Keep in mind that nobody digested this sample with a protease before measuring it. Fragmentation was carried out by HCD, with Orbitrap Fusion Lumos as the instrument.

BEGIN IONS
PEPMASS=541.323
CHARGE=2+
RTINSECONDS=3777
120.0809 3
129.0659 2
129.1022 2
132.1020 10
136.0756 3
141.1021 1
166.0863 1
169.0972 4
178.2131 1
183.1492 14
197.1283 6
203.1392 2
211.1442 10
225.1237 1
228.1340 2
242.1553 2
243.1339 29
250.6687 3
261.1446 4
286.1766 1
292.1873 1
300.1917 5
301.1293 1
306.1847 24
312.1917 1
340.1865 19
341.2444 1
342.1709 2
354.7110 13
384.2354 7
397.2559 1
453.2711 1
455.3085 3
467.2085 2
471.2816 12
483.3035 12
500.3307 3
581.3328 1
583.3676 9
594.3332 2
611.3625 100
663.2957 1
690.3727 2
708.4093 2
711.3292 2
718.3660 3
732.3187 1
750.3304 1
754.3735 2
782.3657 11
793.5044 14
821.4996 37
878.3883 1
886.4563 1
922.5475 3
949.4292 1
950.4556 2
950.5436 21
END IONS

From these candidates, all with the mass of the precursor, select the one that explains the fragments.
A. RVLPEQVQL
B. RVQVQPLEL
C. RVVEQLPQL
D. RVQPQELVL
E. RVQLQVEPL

B, i.e. RVQVQPLEL. b and y ions matched to peaks: 2 for A, 12 for B, 2 for C, 3 for D and 3 for E.

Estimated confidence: 99%
Peak assignments:
611.3625 → b5
821.4996 → b7
243.1339 → y2-H2O
306.1847 → b5^2
950.5436 → b8
340.1865 → internal PLE
793.5044 → a7
183.1492 → internal PL-CO
354.7110 → b6^2
471.2816 → y4
483.3035 → b4
211.1442 → internal PL
132.1020 → y1
583.3676 → a5
384.2354 → b3
261.1446 → y2
455.3085 → a4
922.5475 → a8
228.1340 → internal VQ
594.3332 → b5-NH3
242.1553 → b4^2
708.4093 → b6
453.2711 → y4-H2O
581.3328 → y5-H2O